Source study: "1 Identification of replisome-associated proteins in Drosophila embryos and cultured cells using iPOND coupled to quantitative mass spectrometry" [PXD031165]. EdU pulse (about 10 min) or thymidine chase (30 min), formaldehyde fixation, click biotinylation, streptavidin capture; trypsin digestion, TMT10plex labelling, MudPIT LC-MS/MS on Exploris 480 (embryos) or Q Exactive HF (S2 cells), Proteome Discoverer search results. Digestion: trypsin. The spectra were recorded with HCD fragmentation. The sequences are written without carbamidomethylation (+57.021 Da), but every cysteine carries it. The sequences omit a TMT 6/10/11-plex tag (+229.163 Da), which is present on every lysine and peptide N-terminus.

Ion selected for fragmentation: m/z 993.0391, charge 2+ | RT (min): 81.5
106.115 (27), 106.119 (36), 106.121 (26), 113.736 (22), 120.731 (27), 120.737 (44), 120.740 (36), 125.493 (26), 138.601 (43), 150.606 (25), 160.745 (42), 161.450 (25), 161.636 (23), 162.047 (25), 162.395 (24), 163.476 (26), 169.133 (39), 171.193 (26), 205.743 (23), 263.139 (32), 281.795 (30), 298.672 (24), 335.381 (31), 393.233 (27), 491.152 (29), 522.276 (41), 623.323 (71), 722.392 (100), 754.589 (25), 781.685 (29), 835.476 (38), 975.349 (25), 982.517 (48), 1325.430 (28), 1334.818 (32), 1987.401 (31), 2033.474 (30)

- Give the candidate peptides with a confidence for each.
    YETVIM(+15.99)PVFGIQVPF (confidence 99%)

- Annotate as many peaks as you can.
  y2 = 263.139, b1 = 393.233, b2 = 522.276, b3 = 623.323, b4 = 722.392, b5 = 835.476, b6 = 982.517

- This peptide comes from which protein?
  FACT complex subunit spt16 (dre4, Q8IRG6), residues 541 to 555.